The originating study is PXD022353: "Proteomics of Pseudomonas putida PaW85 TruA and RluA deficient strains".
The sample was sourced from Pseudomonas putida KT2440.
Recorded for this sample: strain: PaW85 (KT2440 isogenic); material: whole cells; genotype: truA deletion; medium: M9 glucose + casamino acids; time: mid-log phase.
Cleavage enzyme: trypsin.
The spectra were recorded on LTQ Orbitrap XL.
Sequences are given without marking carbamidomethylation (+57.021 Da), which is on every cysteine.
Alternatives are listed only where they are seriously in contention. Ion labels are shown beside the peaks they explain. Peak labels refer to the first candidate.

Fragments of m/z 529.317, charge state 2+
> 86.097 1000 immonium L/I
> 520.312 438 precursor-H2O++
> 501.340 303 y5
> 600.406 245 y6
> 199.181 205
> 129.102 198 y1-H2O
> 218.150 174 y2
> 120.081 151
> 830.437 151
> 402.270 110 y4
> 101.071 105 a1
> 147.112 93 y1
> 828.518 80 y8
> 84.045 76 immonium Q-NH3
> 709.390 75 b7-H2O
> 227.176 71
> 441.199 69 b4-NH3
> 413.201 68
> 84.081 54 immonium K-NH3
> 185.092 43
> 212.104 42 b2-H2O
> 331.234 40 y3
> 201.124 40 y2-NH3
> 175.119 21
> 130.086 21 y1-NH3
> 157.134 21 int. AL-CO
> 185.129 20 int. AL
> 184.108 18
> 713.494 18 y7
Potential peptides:
#1 QTDLVVALAK	near certain, 99%
Elemental formula: C47H84N12O15; Theoretical neutral mass: 1056.6179 Da; Explained intensity: 82%; Protein: 2-dehydro-3-deoxyphosphooctonate aldolase 2 (kdsA2, Q88LX0); Order not fixed by the main ion series: Q1-T2